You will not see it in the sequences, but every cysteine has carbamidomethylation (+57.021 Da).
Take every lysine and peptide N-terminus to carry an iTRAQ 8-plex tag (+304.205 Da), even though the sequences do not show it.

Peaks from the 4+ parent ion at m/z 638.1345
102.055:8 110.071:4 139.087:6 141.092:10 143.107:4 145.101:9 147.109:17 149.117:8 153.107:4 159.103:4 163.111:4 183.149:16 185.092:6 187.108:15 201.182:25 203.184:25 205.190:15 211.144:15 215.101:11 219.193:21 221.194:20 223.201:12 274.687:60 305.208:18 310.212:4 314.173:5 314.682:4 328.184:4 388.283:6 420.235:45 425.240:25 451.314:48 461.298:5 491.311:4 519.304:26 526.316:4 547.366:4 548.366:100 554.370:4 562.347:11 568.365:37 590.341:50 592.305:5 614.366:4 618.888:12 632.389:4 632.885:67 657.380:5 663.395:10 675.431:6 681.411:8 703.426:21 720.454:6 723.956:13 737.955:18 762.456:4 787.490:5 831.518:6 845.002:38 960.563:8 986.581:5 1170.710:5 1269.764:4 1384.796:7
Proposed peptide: DVAIKEPLVDVVDPK (prob. 99%)
Mods: only the fixed ones
Chemical formula: C95[13C]21H197N26[15N]3O33
Calculated mass: 2548.5244 Da
Precursor mass error: -6.1 ppm
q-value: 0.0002
Protein: type I protein arginine methyltransferase (PRMT1, A0A8C2RUU1)
Protein's organism: Capra hircus
Precursor neutral mass: 2548.509 Da
Ion assignments: 548.366 -> y_2; 632.885 -> b_6++; 274.687 -> y_2++; 590.341 -> b_3; 451.314 -> y_1; 420.235 -> b_1; 845.002 -> b_10++; 568.365 -> b_5++; 519.304 -> b_2; 703.426 -> b_4; 737.955 -> b_8++; 305.208 -> intact tag; 183.149 -> internal PL-CO; 187.108 -> internal VD-CO; 211.144 -> internal PL; 562.347 -> a_3; 215.101 -> internal VD; 663.395 -> y_3; 681.411 -> b_7++; 102.055 -> imm. E; 675.431 -> a_4; 787.490 -> b_9++; 1170.710 -> y_8-H2O; 491.311 -> a_2; 310.212 -> internal PLV; 328.184 -> internal LVD; 762.456 -> y_4

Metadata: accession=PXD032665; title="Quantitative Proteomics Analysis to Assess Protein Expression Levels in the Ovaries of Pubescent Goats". Source species: Capra hircus. Sample conditions: strain: Anhui white goat; material: ovary; itraq mix: prepubertal and pubertal ovaries. Enzyme used for proteolysis: trypsin. The peptides were measured on Q Exactive HF.